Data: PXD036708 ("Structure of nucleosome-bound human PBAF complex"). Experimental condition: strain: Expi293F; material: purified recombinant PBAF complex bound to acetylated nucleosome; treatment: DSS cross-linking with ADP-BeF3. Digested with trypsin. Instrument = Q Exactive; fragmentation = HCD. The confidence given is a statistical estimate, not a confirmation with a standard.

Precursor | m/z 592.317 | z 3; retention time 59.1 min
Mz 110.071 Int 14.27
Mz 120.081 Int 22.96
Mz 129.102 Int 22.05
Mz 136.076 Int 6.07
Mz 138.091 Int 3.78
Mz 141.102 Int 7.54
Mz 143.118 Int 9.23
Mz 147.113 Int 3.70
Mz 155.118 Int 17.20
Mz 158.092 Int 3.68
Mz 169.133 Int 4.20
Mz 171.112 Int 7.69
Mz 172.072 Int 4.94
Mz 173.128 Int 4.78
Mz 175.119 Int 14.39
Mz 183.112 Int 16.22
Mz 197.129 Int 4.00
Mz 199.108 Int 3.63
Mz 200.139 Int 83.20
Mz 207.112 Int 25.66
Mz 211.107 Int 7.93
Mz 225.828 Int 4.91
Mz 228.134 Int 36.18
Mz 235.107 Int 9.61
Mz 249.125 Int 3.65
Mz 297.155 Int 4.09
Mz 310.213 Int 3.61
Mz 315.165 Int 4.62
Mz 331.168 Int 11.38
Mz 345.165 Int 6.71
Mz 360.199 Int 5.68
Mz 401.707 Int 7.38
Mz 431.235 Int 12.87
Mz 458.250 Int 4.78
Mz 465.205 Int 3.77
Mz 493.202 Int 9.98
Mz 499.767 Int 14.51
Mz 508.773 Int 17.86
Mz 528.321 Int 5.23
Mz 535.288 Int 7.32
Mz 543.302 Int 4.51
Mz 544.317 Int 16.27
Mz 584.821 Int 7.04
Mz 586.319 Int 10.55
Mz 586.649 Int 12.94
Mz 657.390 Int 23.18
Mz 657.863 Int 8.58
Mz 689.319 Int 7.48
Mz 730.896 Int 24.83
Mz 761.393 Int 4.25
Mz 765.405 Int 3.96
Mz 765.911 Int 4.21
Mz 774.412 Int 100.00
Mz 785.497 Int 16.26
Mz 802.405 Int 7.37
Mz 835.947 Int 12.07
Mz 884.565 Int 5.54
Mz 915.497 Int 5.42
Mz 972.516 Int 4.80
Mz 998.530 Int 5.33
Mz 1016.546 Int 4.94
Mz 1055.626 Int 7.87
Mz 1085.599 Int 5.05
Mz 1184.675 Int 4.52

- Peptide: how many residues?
  A total of 16 residues.

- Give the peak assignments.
  y1 +R at 175.12, y3 +AN at 360.20, y4 +A at 431.24, y5 +L at 544.32, y7 +KL at 785.50, y8 +V at 884.57, y10 +GN at 1055.63, y10^2 at 528.32, y11 +E at 1184.68, y13^2 +FE at 730.90, y14^2 +S at 774.41, b2 +NL at 228.13, b3 +S at 315.17, y1-NH3 at 158.09, y14-H2O^2 at 765.41, b2-NH3 at 211.11, b3-H2O at 297.16, a2 at 200.14, p-H2O^3 at 586.32, p-NH3^3 at 586.65, internal GN at 172.07, internal SF-CO at 207.11, internal SF at 235.11, Imm-F at 120.08, y14-H2O^2 iso1 at 765.91

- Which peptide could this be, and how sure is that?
  NLSFEEGNVKLLAANR
P(correct): 99%
Competing matches: none found

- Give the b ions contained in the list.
  b2 and b3.